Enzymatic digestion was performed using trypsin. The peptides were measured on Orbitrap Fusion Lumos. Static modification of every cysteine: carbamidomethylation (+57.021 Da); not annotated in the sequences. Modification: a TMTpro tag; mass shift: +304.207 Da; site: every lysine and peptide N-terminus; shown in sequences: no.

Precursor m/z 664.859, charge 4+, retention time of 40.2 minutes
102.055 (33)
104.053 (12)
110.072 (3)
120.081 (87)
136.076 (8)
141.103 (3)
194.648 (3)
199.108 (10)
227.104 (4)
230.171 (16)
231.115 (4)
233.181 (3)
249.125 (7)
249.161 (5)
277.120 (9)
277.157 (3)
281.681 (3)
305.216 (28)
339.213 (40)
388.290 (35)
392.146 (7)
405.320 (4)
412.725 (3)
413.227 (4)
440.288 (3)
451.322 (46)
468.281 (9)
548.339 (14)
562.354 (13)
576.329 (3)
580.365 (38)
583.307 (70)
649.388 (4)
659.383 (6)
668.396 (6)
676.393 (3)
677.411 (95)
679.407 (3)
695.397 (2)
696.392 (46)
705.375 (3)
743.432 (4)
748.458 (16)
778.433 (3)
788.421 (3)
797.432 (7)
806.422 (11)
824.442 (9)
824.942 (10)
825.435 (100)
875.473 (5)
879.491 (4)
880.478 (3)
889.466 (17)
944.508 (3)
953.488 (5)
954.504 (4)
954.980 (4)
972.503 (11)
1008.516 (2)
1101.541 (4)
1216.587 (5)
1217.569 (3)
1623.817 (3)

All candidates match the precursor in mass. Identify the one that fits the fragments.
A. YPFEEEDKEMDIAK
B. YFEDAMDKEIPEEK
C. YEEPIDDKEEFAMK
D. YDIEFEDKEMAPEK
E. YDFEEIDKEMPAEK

D, sequence YDIEFEDKEMAPEK. b and y ions matched: 2 for A, 4 for B, 2 for C, 17 for D and 13 for E.

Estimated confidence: very strong
Identified fragments: imm(E) = 102.055, imm(M) = 104.053, imm(F) = 120.081, imm(Y) = 136.076, internal PE-28 = 199.108, internal PE = 227.104, internal EF-28 = 249.125, internal EF = 277.120, y2-18(2+) = 281.681, tag ion = 305.216, y3(2+) = 339.213, internal FED = 392.146, a1 = 440.288, y1 = 451.322, b1 = 468.281, internal DK = 548.339, y2-18 = 562.354, y2 = 580.365, b2 = 583.307, a3 = 668.396, y3 = 677.411, b3 = 696.392, y4 = 748.458, y8(2+) = 778.433, internal EDKE = 806.422, b8(2+) = 824.942, b4 = 825.435, y5 = 879.491, b9(2+) = 889.466, a5 = 944.508, b5-18 = 954.504, b10(2+) = 954.980, b5 = 972.503, b6 = 1101.541, b7 = 1216.587